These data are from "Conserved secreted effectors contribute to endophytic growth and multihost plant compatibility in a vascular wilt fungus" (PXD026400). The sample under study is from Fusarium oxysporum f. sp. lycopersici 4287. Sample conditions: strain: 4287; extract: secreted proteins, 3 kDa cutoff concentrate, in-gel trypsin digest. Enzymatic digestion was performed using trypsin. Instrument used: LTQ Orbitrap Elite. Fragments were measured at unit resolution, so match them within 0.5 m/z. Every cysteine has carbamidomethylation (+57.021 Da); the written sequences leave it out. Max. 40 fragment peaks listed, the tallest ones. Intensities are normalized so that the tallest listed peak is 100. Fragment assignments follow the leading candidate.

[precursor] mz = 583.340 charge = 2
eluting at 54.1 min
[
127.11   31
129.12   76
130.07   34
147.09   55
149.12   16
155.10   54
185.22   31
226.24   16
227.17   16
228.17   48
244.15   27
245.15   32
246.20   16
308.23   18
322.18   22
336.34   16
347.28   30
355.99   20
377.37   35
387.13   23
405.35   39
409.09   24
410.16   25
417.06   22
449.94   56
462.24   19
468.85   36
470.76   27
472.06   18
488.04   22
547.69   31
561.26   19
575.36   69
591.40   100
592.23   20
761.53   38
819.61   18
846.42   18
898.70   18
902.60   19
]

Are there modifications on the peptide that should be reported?
No modifications to list.

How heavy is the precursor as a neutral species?
1164.665 Da, found by subtracting 1.00728 from the m/z and multiplying the difference by 2.

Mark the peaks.
147.09	y_1 +K
246.20	y_2 +V
347.28	y_3 +T
591.40	y_5 +PF
761.53	y_7 +GI
898.70	y_8 +H
449.94	y_8²⁺
155.10	b_2 +GP
405.35	b_4 +LH
462.24	b_5 +G
575.36	b_6 +I
819.61	b_8 +PF
129.12	y_1-H2O
228.17	y_2-H2O
387.13	b_4-H2O
902.60	b_9-H2O
127.11	a_2
592.23	y_5 13C

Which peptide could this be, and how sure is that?
  GPLHGIPFTVK, very strong

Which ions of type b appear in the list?
b2, b4, b5, b6 and b8.